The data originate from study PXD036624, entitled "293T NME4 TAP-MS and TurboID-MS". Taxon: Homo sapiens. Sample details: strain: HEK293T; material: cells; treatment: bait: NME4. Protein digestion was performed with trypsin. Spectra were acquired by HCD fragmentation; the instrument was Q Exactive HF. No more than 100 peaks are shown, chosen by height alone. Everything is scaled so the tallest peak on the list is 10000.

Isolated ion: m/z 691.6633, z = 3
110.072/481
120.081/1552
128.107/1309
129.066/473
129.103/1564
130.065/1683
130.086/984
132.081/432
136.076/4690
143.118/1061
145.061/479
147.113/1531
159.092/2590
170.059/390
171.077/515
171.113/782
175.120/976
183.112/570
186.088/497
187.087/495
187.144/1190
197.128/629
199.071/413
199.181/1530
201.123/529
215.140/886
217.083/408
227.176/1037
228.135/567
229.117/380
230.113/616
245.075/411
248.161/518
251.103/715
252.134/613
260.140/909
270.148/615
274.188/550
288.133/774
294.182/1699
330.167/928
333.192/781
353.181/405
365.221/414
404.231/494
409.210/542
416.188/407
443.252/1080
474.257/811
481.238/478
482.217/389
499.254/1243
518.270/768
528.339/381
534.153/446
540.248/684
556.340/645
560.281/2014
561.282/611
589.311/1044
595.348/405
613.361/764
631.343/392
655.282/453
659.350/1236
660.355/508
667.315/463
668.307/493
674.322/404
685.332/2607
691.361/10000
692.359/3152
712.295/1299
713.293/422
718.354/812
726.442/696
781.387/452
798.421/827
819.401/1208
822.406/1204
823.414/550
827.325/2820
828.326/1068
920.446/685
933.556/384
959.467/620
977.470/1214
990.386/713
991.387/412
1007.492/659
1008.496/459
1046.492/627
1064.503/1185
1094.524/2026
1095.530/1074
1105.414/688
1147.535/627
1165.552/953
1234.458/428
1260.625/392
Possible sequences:
- LLTDILGIEDYN(+0.98)GDMDFK, very high
Calculated monoisotopic mass: 2071.9660 Da | Backbone bonds with an ion: 14 of 17 | Taxon: Homo sapiens | Residues whose order the peaks leave open: T3-D4, L6-G7
Explained peaks:
120.081: imm(F)
129.103: y1-18
130.086: y1-17
136.076: imm(Y)
147.113: y1
199.181: a2
227.176: b2
294.182: y2
330.167: internal LTD
409.210: y3
443.252: b4
528.339: a5
540.248: y4
556.340: b5
655.282: y5
712.295: y6
713.293: y6+i
726.442: b7
827.325: y7
828.326: y7+i
990.386: y8
991.387: y8+i
1105.414: y9
1234.458: y10